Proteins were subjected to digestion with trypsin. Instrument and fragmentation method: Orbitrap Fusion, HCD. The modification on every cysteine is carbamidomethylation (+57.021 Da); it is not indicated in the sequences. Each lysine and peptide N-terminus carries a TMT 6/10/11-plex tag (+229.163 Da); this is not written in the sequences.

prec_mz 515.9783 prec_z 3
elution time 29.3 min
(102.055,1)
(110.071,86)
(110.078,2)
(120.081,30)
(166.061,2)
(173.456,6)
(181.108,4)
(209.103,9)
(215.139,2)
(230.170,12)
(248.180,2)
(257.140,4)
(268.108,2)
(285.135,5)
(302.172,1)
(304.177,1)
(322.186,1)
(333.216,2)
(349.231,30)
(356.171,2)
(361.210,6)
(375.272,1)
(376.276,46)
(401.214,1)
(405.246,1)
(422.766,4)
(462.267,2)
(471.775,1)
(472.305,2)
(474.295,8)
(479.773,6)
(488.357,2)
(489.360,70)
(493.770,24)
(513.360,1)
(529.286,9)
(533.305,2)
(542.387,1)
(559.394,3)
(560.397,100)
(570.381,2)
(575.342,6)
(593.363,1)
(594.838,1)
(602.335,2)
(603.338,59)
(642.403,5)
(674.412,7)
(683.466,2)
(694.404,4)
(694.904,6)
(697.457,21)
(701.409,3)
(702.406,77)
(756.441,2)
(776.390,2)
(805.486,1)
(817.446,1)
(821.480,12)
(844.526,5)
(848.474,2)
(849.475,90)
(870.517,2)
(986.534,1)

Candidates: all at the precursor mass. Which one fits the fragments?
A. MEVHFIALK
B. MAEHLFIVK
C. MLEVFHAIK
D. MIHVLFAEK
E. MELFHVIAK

MLEVFHAIK, option C. Matched b and y ions by option: 8 for A, 3 for B, 17 for C, 4 for D and 8 for E.

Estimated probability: 99%
Ion assignments: imm. E (102.055) | imm. H (110.071) | imm. F (120.081) | int. HA-CO (181.108) | int. HA (209.103) | whole tag (230.170) | int. FH-CO (257.140) | int. FH (285.135) | int. HAI (322.186) | a1+ (333.216) | y4++ (349.231) | int. FHA (356.171) | b1+ (361.210) | y1+ (376.276) | y5++ (422.766) | y6++ (472.305) | b2+ (474.295) | y2+ (489.360) | b6++ (493.770) | b7++ (529.286) | y3-H2O+ (542.387) | y3+ (560.397) | a3+ (575.342) | y8++ (593.363) | b3+ (603.338) | a4+ (674.412) | y4+ (697.457) | b4+ (702.406) | a5+ (821.480) | y5+ (844.526) | b5+ (849.475) | b6+ (986.534)